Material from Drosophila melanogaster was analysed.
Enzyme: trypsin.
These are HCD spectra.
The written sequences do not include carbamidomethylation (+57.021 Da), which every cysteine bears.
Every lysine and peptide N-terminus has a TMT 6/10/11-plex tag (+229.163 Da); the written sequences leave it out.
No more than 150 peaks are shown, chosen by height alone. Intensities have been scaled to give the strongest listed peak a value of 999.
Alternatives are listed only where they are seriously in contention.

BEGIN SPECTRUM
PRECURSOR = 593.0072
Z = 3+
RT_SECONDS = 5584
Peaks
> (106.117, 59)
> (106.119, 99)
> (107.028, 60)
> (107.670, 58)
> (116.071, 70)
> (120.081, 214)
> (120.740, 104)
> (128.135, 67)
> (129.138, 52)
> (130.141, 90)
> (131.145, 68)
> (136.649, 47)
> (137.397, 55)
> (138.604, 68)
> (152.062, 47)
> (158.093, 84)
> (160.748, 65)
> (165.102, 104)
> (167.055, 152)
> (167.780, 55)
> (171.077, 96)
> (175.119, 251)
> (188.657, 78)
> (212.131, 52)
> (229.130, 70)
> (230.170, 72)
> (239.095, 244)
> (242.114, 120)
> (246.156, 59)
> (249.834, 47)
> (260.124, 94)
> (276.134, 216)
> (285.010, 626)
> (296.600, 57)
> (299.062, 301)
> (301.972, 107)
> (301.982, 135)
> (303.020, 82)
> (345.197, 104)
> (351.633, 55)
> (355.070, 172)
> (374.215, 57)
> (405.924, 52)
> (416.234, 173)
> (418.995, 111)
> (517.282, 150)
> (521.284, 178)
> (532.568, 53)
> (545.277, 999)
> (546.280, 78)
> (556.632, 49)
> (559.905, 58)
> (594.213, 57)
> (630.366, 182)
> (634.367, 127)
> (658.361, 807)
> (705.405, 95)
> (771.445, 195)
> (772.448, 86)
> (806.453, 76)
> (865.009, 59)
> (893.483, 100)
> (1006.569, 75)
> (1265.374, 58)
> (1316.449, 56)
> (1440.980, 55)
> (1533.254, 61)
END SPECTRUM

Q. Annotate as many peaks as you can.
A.
ion	m/z
y_1 +R	175.119
y_2 +A	246.156
y_3 +Q	374.215
y_4 +F	521.284
y_5 +I	634.367
y_6 +A	705.405
y_7 +T	806.453
y_8 +S	893.483
y_9 +L	1006.569
b_1 +D	345.197
b_2 +A	416.234
b_3 +E	545.277
b_4 +L	658.361
b_5 +I	771.445
y_1-NH3	158.093
y_2-NH3	229.130
a_3	517.282
a_4	630.366
internal STA-H2O	242.114
internal STA	260.124
internal FQ	276.134
imm(F)	120.081
cleaved tag	230.170
tag reporter	128.135
tag reporter	129.138
tag reporter	130.141
tag reporter	131.145
b_3 iso1	546.280
b_5 iso1	772.448

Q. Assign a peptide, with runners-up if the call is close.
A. DAELILSTAIFQAR [near certain, 99%]

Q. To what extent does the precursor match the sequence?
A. Computed m/z 593.0068, giving +0.7 ppm error.